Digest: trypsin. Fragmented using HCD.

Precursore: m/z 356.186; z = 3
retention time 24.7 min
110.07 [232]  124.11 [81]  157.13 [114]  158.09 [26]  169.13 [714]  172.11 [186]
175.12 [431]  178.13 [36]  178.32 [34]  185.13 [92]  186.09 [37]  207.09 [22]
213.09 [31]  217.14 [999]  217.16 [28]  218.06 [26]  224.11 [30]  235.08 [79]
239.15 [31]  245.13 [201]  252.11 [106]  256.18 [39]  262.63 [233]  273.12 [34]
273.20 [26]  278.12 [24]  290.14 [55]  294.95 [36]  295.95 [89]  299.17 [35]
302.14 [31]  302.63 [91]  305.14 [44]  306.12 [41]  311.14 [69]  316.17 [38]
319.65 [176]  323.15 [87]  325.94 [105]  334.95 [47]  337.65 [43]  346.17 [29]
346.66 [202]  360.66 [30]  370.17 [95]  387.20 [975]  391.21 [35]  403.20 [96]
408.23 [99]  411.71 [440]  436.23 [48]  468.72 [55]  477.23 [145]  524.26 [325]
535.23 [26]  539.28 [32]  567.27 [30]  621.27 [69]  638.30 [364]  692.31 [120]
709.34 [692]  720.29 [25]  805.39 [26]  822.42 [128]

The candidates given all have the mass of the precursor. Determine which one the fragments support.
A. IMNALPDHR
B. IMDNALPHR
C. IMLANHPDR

Choice C, IMLANHPDR. Ion types: b and y; matched: 7 for A, 5 for B and 12 for C.

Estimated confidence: very high
What each peak is: H immonium (110.07) | int LA-CO (157.13) | y1-NH3 (158.09) | y1 (175.12) | int LA (185.13) | int AN (186.09) | int PD (213.09) | a2 (217.14) | int NH-CO (224.11) | b2 (245.13) | int NH (252.11) | y4++ (262.63) | y2-NH3 (273.12) | y2 (290.14) | int LAN (299.17) | y5-NH3++ (311.14) | int MLA (316.17) | y5++ (319.65) | int ANH (323.15) | y6-H2O++ (346.17) | y6-NH3++ (346.66) | y3-NH3 (370.17) | y3 (387.20) | y7-NH3++ (403.20) | y7++ (411.71) | int LANH (436.23) | y8-NH3++ (468.72) | y8++ (477.23) | y4 (524.26) | y5-NH3 (621.27) | y5 (638.30) | y6-NH3 (692.31) | y6 (709.34) | y7-NH3 (805.39) | y7 (822.42)